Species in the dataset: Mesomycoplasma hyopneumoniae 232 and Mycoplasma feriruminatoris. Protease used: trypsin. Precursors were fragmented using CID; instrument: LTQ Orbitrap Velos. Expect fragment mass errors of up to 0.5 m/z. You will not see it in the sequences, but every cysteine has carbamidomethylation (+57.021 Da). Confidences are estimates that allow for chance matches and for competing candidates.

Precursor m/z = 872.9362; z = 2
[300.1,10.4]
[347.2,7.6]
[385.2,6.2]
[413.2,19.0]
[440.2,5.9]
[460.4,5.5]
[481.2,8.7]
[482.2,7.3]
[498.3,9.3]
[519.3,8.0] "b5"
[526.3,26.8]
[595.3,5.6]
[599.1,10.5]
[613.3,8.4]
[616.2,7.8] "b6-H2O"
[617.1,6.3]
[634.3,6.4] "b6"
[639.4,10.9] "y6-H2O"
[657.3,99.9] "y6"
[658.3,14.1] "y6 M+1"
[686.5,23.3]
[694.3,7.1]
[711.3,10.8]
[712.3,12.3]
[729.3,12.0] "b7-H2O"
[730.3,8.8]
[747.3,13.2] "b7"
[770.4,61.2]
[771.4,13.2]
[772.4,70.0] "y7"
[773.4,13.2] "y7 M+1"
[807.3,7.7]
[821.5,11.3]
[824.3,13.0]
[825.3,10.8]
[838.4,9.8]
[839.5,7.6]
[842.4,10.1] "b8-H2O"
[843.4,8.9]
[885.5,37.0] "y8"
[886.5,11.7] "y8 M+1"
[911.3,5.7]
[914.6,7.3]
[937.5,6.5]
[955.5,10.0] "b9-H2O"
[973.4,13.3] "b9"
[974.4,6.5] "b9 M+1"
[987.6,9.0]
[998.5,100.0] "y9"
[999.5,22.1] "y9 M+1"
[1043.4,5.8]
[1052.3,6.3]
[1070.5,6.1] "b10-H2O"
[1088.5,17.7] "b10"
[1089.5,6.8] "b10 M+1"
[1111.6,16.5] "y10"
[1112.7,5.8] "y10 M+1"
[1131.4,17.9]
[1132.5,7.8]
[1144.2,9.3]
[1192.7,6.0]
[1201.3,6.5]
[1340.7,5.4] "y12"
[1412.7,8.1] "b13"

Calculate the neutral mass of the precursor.
Neutral mass: 1743.858 Da; formula: (m/z − 1.00728) × 2.

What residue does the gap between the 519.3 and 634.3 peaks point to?
It works out to 115.0, which fits aspartate (D) (residue mass 115.0).

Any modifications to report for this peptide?
No reportable modification.

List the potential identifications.
* STSENDIILDPQVDAK, almost certain, 99%